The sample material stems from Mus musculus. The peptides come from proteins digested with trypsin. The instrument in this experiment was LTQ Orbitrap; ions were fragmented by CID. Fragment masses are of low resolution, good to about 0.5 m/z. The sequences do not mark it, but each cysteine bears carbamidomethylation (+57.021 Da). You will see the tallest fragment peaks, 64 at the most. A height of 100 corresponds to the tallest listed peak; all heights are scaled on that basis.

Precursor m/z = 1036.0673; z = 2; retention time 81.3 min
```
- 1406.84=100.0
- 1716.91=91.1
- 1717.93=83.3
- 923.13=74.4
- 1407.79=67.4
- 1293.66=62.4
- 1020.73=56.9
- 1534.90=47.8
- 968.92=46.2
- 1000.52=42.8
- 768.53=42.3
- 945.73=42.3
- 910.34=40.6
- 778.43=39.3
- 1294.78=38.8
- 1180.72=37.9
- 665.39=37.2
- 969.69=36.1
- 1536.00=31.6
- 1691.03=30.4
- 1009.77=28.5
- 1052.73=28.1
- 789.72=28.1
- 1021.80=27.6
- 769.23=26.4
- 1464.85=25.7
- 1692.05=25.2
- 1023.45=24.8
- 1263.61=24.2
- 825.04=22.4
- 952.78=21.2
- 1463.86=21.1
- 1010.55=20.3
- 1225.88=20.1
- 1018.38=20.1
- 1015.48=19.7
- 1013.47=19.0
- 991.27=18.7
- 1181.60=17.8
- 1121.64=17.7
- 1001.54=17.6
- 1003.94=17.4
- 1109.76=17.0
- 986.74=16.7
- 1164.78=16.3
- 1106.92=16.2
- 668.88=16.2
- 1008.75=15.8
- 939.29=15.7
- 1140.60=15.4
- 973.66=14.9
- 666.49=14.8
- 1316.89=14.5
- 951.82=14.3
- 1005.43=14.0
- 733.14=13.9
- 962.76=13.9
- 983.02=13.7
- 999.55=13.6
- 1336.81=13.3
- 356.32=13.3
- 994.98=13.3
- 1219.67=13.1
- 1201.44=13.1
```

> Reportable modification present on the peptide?
None to report.

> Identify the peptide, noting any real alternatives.
LLKPPGSDVLCILGAGVQAY [secure]

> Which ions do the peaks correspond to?
* 665.39 = y7
* 778.43 = y8
* 1164.78 = y11
* 1263.61 = y12
* 1716.91 = y17
* 923.13 = y18 2+
* 1020.73 = b10
* 1180.72 = b11
* 1293.66 = b12
* 1406.84 = b13
* 1463.86 = b14
* 1534.90 = b15
* 1691.03 = b17
* 910.34 = b18 2+
* 945.73 = b19 2+
* 666.49 = y7 M+1
* 1021.80 = b10 M+1
* 1181.60 = b11 M+1
* 1294.78 = b12 M+1
* 1407.79 = b13 M+1
* 1536.00 = b15 M+1
* 1692.05 = b17 M+1
* 1717.93 = y17 M+1